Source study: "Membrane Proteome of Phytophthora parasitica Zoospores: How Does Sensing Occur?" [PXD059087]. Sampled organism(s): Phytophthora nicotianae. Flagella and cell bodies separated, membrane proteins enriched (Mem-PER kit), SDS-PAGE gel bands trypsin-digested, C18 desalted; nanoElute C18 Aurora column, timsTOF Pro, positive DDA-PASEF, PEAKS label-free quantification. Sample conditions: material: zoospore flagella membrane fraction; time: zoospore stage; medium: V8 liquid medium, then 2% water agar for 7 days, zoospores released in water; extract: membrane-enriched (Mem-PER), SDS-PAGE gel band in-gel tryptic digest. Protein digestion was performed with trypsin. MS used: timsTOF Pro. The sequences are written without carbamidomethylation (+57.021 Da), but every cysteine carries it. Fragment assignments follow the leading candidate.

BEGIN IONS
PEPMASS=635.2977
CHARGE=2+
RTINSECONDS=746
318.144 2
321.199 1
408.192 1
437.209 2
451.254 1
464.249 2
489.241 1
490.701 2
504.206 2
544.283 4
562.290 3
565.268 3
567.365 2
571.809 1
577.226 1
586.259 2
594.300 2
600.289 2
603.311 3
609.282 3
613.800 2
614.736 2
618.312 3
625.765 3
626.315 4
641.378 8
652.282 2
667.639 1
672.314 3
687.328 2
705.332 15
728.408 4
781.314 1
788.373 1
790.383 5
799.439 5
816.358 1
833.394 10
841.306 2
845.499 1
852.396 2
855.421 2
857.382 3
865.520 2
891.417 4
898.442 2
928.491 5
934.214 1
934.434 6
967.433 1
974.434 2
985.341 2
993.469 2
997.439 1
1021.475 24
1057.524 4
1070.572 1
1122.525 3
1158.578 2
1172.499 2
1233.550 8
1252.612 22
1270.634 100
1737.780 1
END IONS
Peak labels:
y5 705.33
y6 833.39
y7 934.43
y8 1021.48
y9 1122.53
b4 437.21
b5 565.27
b6 652.28
y4-H2O 600.29
y5-H2O 687.33
y6-NH3 816.36
y6-H2O²⁺ 408.19
b3-H2O 318.14
Possible peptides:
1. FTSTQSEQWR: 0.99
PTMs: none; Molecular formula: C55H80N16O19; Mass error: +1.8 ppm; Bonds covered: 6 of 9; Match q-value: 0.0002; Stretches of unproven order: E7-R10